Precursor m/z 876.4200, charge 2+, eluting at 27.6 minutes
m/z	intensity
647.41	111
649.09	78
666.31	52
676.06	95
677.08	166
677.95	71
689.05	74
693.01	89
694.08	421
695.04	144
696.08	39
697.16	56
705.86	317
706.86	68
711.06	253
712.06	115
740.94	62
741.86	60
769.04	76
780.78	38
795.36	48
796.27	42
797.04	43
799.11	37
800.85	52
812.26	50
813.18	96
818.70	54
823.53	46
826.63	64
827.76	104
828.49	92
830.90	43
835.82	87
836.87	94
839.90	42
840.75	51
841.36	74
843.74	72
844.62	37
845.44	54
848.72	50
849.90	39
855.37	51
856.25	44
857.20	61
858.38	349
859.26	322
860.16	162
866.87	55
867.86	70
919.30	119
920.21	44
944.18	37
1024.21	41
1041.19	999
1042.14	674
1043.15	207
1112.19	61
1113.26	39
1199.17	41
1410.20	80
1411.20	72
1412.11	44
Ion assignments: y7 = 689.05, y10 = 944.18, y11 = 1041.19, y12 = 1112.19, y15 = 1410.20, y15(2+) = 705.86, b8 = 711.06, y11-17 = 1024.21, b8-18 = 693.01, b8-17 = 694.08, b8-17 iso1 = 695.04, b8 iso1 = 712.06, y11 iso1 = 1042.14, y12 iso1 = 1113.26, y15 iso1 = 1411.20
Ranking:
1. VGNAPNSAPPSAGEVGGDR	fairly confident, 90%
Monoisotopic mass: 1750.8234 Da; Matched intensity: 47%; Bond coverage: 5 of 18; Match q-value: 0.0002; Neutral mass: 1750.825 Da

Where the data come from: Proteins were proteolysed with trypsin. Fragmented using CID. Fragment tolerance: 0.5 m/z.